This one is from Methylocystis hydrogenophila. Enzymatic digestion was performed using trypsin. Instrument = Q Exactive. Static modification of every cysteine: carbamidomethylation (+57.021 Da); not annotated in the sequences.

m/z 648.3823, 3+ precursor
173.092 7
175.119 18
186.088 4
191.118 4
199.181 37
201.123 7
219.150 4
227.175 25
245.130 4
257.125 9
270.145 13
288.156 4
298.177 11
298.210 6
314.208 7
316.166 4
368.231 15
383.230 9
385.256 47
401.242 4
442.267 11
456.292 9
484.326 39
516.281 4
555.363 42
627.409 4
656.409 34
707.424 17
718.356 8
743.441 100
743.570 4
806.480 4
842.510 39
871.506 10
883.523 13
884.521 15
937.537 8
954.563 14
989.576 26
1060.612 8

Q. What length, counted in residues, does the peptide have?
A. 19 residues long.

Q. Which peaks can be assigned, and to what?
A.
  175.119 y1
  385.256 y3
  484.326 y4
  555.363 y5
  656.409 y6
  743.441 y7
  842.510 y8
  989.576 y9
  1060.612 y10
  227.175 b2
  314.208 b3
  401.242 b4
  627.409 b6
  883.523 b9
  954.563 b10
  368.231 y3-NH3
  383.230 b4-H2O
  937.537 b10-NH3
  199.181 a2
  173.092 internal TA
  186.088 internal AN
  201.123 internal LS
  257.125 internal ANA
  270.145 internal LSS-H2O
  288.156 internal LSS
  298.210 internal LLA

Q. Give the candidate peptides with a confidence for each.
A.
- LLSSLLANAAFVSTAVPLR (99%)